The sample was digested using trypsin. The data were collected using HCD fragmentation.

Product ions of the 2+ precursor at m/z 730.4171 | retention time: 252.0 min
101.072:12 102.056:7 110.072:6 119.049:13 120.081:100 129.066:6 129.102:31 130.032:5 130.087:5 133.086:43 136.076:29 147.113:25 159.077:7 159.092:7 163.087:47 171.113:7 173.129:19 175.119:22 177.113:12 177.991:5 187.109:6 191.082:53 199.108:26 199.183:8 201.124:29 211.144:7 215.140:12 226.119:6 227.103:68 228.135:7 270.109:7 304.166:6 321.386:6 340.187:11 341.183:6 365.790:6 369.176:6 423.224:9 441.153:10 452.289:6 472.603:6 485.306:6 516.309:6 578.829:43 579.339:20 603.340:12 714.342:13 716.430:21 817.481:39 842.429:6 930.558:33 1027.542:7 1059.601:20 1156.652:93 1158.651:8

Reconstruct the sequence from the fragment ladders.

Charge 2+ and m/z 730.4171 put the neutral mass of the precursor at 1458.820 Da.

y ladder (C-terminus first), start = water + proton (19.018):
y1 175.119: +156.101 = R
y? 516.309: +341.190 = a gap that this step does not resolve
y? 603.340: +87.031 = S
y? 716.430: +113.090 = L/I
y? 817.481: +101.051 = T
y? 930.558: +113.077 = L/I
y? 1059.601: +129.043 = E
y? 1156.652: +97.051 = P
Last y ion to whole peptide (MH+): 303.17 = a gap that fits F + R (order open)

b series (read from the N-terminus; start 1.007, a proton):
b1 191.082: +190.075 = F with the terminal +43.01
b2 304.166: +113.084 = L/I

Sequence with mass gaps: [Carbamyl]-FLPELTLS{341.190}R. Mass does not tell L from I, so L stands for either.

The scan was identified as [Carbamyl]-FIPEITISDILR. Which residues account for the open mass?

341.190: DIL, 341.195 by calculation
Peptide mass: 1458.808 Da (calculated).

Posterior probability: 99%
What each peak is: F immonium = 120.081 | y10 = 1156.652 | int(PE) = 227.103 | b1 = 191.082 | a1 = 163.087 | y10++ = 578.829 | y7 = 817.481 | y8 = 930.558 | int(IS) = 201.124 | int(PE-CO) = 199.108 | y1 = 175.119 | y6 = 716.430 | y9 = 1059.601 | int(IS-CO) = 173.129 | int(IT) = 215.140 | y5 = 603.340 | int(IPE) = 340.187 | E immonium = 102.056 | int(IP) = 211.144 | b2 = 304.166 | y4 = 516.309